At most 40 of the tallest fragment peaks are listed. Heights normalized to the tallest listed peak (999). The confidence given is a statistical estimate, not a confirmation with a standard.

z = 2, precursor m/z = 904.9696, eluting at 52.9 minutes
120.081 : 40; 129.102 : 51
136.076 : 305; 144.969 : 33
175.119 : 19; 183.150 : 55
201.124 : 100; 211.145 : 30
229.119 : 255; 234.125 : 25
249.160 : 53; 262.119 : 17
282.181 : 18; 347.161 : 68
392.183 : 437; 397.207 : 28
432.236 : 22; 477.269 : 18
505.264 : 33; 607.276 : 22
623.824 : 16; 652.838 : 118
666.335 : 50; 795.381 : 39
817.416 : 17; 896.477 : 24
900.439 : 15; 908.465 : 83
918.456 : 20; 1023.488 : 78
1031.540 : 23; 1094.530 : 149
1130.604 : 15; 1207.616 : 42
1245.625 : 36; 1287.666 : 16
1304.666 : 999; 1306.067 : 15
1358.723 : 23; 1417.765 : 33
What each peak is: y1 at 175.12 | y3 at 432.24 | y5 at 666.34 | y6 at 795.38 | y7 at 908.47 | y8 at 1023.49 | y9 at 1094.53 | y10 at 1207.62 | y11 at 1304.67 | y11^2 at 652.84 | b2 at 229.12 | b3 at 392.18 | b4 at 505.26 | a2 at 201.12 | a4 at 477.27 | internal IP-28 at 183.15 | internal IP at 211.15 | internal PIA at 282.18 | internal PIAD at 397.21 | imm. Y at 136.08
Suggested sequence: DIYIPIADLEAYWAR, probability 99%
Modifications: none
Elemental formula: C86H125N19O24
Theoretical neutral mass: 1807.9145 Da
Intensity explained: 84%
Source protein: Tryptophan--tRNA ligase (trpS, Q6LWW2)
Species: Methanococcus maripaludis
Observed mass: 1807.925 Da
Termini: one end was not made by the enzyme
Residues whose order the peaks leave open: D1-I2, A11-Y12, W13-A14

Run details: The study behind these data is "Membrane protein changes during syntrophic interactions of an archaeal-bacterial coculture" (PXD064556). The study covers Nitratidesulfovibrio vulgaris str. Hildenborough and Methanococcus maripaludis S2. Proteins were proteolysed with trypsin. Mass spectrometer: Orbitrap Exploris 480. Fragmentation method: HCD.